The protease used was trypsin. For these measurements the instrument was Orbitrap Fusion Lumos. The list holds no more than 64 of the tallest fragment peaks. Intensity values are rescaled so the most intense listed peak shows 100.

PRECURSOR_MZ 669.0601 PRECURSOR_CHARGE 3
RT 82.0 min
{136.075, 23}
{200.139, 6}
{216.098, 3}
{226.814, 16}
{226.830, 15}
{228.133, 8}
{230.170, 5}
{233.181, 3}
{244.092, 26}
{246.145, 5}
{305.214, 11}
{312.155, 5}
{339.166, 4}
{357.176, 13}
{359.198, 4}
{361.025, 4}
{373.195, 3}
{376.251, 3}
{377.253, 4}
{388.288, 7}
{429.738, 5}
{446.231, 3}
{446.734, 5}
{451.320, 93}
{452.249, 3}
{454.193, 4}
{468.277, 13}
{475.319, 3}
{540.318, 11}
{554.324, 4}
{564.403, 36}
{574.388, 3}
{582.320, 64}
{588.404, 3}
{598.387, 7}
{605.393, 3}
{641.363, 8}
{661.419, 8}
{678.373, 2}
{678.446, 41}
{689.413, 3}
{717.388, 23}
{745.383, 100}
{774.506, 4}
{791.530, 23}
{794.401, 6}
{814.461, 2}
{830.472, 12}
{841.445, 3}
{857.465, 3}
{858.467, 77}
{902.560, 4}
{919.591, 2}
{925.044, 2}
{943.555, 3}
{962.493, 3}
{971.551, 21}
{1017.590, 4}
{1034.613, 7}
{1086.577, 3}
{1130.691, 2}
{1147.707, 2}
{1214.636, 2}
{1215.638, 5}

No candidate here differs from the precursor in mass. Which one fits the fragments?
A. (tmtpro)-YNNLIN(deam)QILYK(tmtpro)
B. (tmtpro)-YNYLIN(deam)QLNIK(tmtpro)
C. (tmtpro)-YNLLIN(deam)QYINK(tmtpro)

B
Matched b and y ions by option: 3 for A, 14 for B and 4 for C.

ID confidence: 0.98
Explained peaks: 136.075 (Imm-Y), 200.139 (internal LN-CO), 216.098 (internal N(deam)Q-CO), 228.133 (internal LN), 244.092 (internal N(deam)Q), 305.214 (intact tag), 357.176 (internal IN(deam)Q), 451.320 (y(1)), 468.277 (b(1)), 554.324 (a(2)), 564.403 (y(2)), 582.320 (b(2)), 661.419 (y(3)-NH3), 678.446 (y(3)), 717.388 (a(3)), 745.383 (b(3)), 774.506 (y(4)-NH3), 791.530 (y(4)), 830.472 (a(4)), 841.445 (b(4)-NH3), 858.467 (b(4)), 902.560 (y(5)-NH3), 919.591 (y(5)), 943.555 (a(5)), 971.551 (b(5)), 1017.590 (y(6)-NH3), 1034.613 (y(6)), 1086.577 (b(6)), 1147.707 (y(7)), 1214.636 (b(7))